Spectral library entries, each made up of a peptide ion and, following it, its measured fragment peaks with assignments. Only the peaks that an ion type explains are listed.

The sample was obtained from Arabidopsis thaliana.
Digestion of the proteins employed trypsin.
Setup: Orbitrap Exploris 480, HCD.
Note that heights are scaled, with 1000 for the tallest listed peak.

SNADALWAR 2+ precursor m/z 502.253
158.093, 75 y_1-NH3
159.077, 45 int AD-CO
159.092, 102 imm W
174.088, 128 a_2
175.119, 276 y_1
184.072, 33 b_2-H2O
185.056, 245 b_2-NH3
186.088, 66 int NA
187.072, 97 int AD
202.083, 940 b_2
229.131, 35 y_2-NH3
246.157, 202 y_2
256.094, 165 b_3-NH3
258.110, 58 int ADA
258.126, 24 int WA
273.120, 106 b_3
300.156, 19 int DAL
301.115, 26 int NAD
370.138, 22 b_4-H2O
371.121, 178 b_4-NH3
388.147, 43 b_4
415.210, 94 y_3-NH3
432.236, 474 y_3
442.157, 58 b_5-NH3
528.294, 24 y_4-NH3
545.321, 499 y_4
599.333, 19 y_5-NH3
616.358, 1000 y_5
714.364, 27 y_6-NH3
731.385, 784 y_6
784.415, 25 y_7-H2O
802.422, 918 y_7
899.441, 36 y_8-NH3
916.465, 19 y_8
Conf.: 99%

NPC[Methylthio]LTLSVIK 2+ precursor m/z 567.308
129.103, 385 y_1-H2O
130.087, 388 y_1-NH3
147.113, 649 y_1
184.109, 326 a_2
195.077, 222 b_2-NH3
212.104, 315 b_2
219.063, 184 int PC[Methylthio]-CO
247.058, 258 int PC[Methylthio]
260.198, 383 y_2
344.074, 181 b_3-NH3
361.102, 230 b_3
446.299, 356 y_4
510.287, 268 y_9 2+
559.383, 626 y_5
660.429, 1000 y_6
773.514, 556 y_7
922.512, 716 y_8
Conf.: 99%

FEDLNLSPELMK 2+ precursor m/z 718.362
120.081, 1000 imm F
129.103, 130 y_1-H2O
130.087, 75 y_1-NH3
147.113, 146 y_1
173.129, 19 int LS-CO
183.113, 23 int LS-H2O
185.093, 23 int SP
199.109, 28 int PE-CO
200.140, 45 int LN-CO
201.124, 111 int LS
209.093, 22 int PE-H2O
227.067, 21 int ED-H2O
227.103, 77 int PE
228.135, 99 int LN
229.119, 63 int DL
245.078, 53 int ED
249.124, 572 a_2
277.119, 333 b_2
278.154, 129 y_2
314.135, 61 int SPE
315.167, 26 int NLS
340.188, 144 int PEL
343.163, 68 int DLN
374.135, 35 b_3-H2O
391.239, 115 y_3
392.146, 647 b_3
427.221, 95 int LSPE
456.248, 32 int DLNL
471.230, 49 int PELM
477.235, 65 a_4
505.231, 20 b_4
520.283, 34 y_4
599.320, 23 y_5-H2O
602.247, 36 b_5-NH3
617.334, 613 y_5
619.274, 35 b_5
686.356, 41 y_6-H2O
704.367, 607 y_6
732.354, 39 b_6
817.451, 260 y_7
914.470, 61 y_8-NH3
931.495, 400 y_8
1044.582, 107 y_9
1141.602, 18 y_10-H2O
1142.584, 37 y_10-NH3
1159.606, 337 y_10
1288.649, 58 y_11
Conf.: 99%

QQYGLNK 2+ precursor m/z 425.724
129.103, 918 y_1-H2O
130.087, 249 y_1-NH3
136.076, 1000 imm Y
143.118, 53 int GL-CO
147.113, 429 y_1
171.113, 58 int GL
221.093, 105 int YG
228.135, 29 int LN
229.130, 17 a_2
239.115, 325 b_2-H2O
240.099, 470 b_2-NH3
243.146, 63 y_2-H2O
244.130, 272 y_2-NH3
257.125, 68 b_2
261.156, 632 y_2
285.157, 47 int GLN
289.155, 24 y_5-NH3 2+
297.667, 52 y_5 2+
334.177, 55 int YGL
356.231, 17 y_3-H2O
357.213, 29 y_3-NH3
374.240, 145 y_3
402.177, 96 b_3-H2O
403.163, 91 b_3-NH3
414.236, 47 y_4-NH3
416.720, 557 parent-H2O 2+
431.262, 702 y_4
448.221, 32 int YGLN
459.200, 273 b_4-H2O
460.186, 87 b_4-NH3
572.284, 306 b_5-H2O
577.301, 42 y_5-NH3
594.326, 634 y_5
686.327, 164 b_6-H2O
687.312, 154 b_6-NH3
705.357, 115 y_6-NH3
722.384, 42 y_6
Conf.: 99%